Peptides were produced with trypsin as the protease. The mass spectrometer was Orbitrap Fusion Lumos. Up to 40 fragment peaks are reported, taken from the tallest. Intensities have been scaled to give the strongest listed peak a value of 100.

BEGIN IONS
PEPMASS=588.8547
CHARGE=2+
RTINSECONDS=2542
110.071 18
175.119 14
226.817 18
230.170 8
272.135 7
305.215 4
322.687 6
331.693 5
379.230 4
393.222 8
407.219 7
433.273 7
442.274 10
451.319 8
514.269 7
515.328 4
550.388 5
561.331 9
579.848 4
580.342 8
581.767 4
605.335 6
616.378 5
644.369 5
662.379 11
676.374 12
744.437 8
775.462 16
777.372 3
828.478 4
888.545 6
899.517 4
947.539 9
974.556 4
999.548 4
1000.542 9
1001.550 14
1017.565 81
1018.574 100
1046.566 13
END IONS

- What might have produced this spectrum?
  1. [+304.2071]-QQTLLNR: secure, 99%

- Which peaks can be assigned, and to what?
  y1 175.119, y2-NH3 272.135, tag ion 305.215, b1 433.273, y4 515.328, b2 561.331, prec-H2O++ 579.848, prec-NH3++ 580.342, y5 616.378, b3-H2O 644.369, b3 662.379, y6 744.437, b4 775.462, b5 888.545

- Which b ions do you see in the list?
  b1, b2, b3, b4 and b5.

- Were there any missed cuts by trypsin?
  Missed sites: 0.

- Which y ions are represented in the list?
  y1, y4, y5 and y6.